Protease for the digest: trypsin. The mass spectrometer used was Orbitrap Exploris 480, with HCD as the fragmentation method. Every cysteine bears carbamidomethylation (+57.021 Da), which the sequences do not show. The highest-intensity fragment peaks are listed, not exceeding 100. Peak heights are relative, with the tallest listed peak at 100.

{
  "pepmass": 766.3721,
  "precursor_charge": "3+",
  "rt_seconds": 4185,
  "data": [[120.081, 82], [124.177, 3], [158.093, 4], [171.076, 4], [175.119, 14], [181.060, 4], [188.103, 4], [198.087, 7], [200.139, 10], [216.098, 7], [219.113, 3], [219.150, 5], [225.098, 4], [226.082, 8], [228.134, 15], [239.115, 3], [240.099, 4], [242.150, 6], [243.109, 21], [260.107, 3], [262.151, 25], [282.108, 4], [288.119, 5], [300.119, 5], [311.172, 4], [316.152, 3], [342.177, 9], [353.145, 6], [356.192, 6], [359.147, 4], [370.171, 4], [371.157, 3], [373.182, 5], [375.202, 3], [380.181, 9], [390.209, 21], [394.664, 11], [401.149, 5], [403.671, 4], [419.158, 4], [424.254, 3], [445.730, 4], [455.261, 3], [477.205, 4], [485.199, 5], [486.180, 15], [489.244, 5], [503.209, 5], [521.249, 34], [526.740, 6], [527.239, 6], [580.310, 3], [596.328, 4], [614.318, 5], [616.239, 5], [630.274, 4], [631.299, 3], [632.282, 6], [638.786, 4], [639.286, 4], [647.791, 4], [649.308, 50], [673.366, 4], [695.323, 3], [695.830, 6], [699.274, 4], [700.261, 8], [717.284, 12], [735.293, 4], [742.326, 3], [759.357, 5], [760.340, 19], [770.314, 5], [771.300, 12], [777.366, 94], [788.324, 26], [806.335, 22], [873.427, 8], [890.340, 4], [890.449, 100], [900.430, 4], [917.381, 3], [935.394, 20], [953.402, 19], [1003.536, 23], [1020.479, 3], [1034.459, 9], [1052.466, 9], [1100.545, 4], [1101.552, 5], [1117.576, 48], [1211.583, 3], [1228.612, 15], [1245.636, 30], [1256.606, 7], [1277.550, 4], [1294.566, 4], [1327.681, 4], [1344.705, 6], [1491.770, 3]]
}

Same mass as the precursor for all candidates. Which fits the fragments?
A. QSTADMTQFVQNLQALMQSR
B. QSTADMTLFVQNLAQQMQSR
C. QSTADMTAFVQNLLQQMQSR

C

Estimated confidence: 99%
Ions assigned:
| m/z | ion |
|---|---|
| 120.081 | immonium F |
| 158.093 | y1-17 |
| 175.119 | y1 |
| 188.103 | a2 |
| 198.087 | b2-18 |
| 200.139 | int. VQ-28 |
| 216.098 | b2 |
| 219.113 | int. AF |
| 228.134 | int. VQ |
| 242.150 | int. LQ |
| 243.109 | int. QN |
| 260.107 | int. QM |
| 262.151 | y2 |
| 288.119 | int. TAD |
| 300.119 | b3-17 |
| 316.152 | y5-18^2 |
| 342.177 | int. VQN |
| 356.192 | int. QNL |
| 370.171 | b4-18 |
| 371.157 | b4-17 |
| 373.182 | y3-17 |
| 375.202 | int. FVQ |
| 380.181 | y6-18^2 |
| 390.209 | y3 |
| 419.158 | int. TADM |
| 445.730 | y7^2 |
| 455.261 | int. VQNL |
| 485.199 | b5-18 |
| 486.180 | b5-17 |
| 489.244 | int. FVQN |
| 503.209 | b5 |
| 521.249 | y4 |
| 614.318 | y10-18^2 |
| 616.239 | b6-18 |
| 631.299 | y5-18 |
| 632.282 | y5-17 |
| 649.308 | y5 |
| 717.284 | b7-18 |
| 735.293 | b7 |
| 759.357 | y6-18 |
| 760.340 | y6-17 |
| 777.366 | y6 |
| 788.324 | b8-18 |
| 806.335 | b8 |
| 873.427 | y7-17 |
| 890.449 | y7 |
| 935.394 | b9-18 |
| 953.402 | b9 |
| 1003.536 | y8 |
| 1034.459 | b10-18 |
| 1052.466 | b10 |
| 1100.545 | y9-17 |
| 1101.552 | y9-17 isotope |
| 1117.576 | y9 |
| 1228.612 | y10-17 |
| 1245.636 | y10 |
| 1277.550 | b12-17 |
| 1294.566 | b12 |
| 1327.681 | y11-17 |
| 1344.705 | y11 |
| 1491.770 | y12 |